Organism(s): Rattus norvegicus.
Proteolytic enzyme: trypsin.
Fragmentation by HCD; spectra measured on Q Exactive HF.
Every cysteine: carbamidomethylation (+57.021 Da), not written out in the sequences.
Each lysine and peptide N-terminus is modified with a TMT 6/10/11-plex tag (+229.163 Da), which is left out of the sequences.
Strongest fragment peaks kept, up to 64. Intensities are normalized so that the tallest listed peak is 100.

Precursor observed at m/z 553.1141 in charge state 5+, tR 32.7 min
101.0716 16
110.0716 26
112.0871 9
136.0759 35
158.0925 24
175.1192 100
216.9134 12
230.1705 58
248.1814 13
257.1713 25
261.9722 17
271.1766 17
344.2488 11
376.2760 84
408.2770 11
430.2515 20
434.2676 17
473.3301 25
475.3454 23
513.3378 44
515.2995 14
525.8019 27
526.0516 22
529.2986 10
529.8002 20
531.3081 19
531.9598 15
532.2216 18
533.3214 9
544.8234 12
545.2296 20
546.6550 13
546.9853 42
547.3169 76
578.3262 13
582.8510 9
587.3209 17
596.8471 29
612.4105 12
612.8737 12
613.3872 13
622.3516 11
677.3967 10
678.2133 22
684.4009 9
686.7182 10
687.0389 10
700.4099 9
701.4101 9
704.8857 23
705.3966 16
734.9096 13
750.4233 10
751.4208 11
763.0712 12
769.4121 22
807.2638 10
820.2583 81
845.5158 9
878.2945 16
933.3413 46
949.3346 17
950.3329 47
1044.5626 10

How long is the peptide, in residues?
Residue count: 18.

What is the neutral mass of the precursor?
It is 2760.534 Da, since (m/z − 1.00728) × 5 gives that value.

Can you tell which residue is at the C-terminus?
Lysine, i.e. K.

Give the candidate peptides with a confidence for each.
SPSRPLPEVTDEYKNDVK [0.99]

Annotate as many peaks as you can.
m/z 376.2760: y1
m/z 475.3454: y2
m/z 612.8737: y6++
m/z 677.3967: y7++
m/z 734.9096: y8++
m/z 434.2676: b6++
m/z 547.3169: b8++
m/z 596.8471: b9++
m/z 704.8857: b11++
m/z 769.4121: b12++
m/z 686.7182: b14+++
m/z 763.0712: b16+++
m/z 1044.5626: y14-NH3++
m/z 112.0871: imm. R-NH3
m/z 136.0759: imm. Y
m/z 230.1705: cleaved tag

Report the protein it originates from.
Lupus La protein homolog (Ssb, P38656), residues 92 to 109.

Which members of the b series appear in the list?
b6, b8, b9, b11, b12, b14 and b16.

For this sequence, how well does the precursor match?
Calculation gives m/z 553.1126, hence an error of +2.7 ppm.